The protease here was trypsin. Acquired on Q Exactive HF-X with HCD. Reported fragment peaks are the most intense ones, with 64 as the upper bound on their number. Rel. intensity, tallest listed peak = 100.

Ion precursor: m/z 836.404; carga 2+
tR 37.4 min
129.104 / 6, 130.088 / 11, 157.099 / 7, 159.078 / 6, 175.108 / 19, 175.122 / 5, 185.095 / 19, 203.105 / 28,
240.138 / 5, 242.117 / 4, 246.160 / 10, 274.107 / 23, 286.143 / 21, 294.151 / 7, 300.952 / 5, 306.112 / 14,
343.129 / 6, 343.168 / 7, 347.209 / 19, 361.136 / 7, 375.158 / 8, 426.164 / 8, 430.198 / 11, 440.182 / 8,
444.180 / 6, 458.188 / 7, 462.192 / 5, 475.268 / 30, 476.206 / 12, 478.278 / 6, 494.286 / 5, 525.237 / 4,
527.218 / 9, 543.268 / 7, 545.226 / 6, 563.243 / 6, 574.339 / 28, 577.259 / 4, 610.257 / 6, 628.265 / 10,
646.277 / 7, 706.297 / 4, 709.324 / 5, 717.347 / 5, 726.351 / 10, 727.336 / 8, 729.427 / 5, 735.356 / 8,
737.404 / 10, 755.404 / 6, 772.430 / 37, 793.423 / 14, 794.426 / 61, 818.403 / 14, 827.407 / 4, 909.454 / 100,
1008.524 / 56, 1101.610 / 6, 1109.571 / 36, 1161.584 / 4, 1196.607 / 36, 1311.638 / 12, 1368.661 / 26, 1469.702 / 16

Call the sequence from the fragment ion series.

Precursor m/z 836.404, charge 2+, neutral mass 1670.793 Da.

y ladder, read from the C-terminal end, beginning with water plus a proton (19.018):
y1 175.122: +156.104 = R
y2 246.160: +71.038 = A
y3 347.209: +101.049 = T
y4 475.268: +128.059 = Q
y5 574.339: +99.071 = V
y6 737.404: +163.065 = Y
y7 794.426: +57.022 = G
y8 909.454: +115.028 = D
y9 1008.524: +99.070 = V
y10 1109.571: +101.047 = T
y11 1196.607: +87.036 = S
y12 1311.638: +115.031 = D
y13 1368.661: +57.023 = G
y14 1469.702: +101.041 = T
Subtract the last y ion from the whole peptide (MH+): 202.10 = maybe T + T

Reading the b ions from the N-terminus, with a proton (1.007) as the start:
b2 203.105: +202.098 = maybe T + T
b? 476.206: +273.101 = a gap (could be C(+57.02) + L/I, or S + W, in either order)
b? 563.243: +87.037 = S

These singly charged ions give only part of the sequence: <202.098>TGDSTVDGYVQTAR.

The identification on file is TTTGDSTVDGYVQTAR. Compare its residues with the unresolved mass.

TT accounts for the 202.098 gap (calc. 202.095).
Its calculated mass is 1670.775 Da, and the precursor gives 1670.793.

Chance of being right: 99%
Fragment ions: {"int(TG)": 159.078, "a2": 175.108, "y1": 175.122, "b2-H2O": 185.095, "b2": 203.105, "y2": 246.160, "int(TGD)": 274.107, "b3-H2O": 286.143, "b4-H2O": 343.168, "y3": 347.209, "int(TTGD)": 375.158, "y4": 475.268, "b5": 476.206, "b6-H2O": 545.226, "b6": 563.243, "y5": 574.339, "b7-H2O": 646.277, "y14-H2O++": 726.351, "y14++": 735.356, "y6": 737.404, "y7": 794.426, "p-H2O++": 827.407, "y8": 909.454, "y9": 1008.524, "y10": 1109.571, "y11": 1196.607, "y12": 1311.638, "y13": 1368.661, "y14": 1469.702}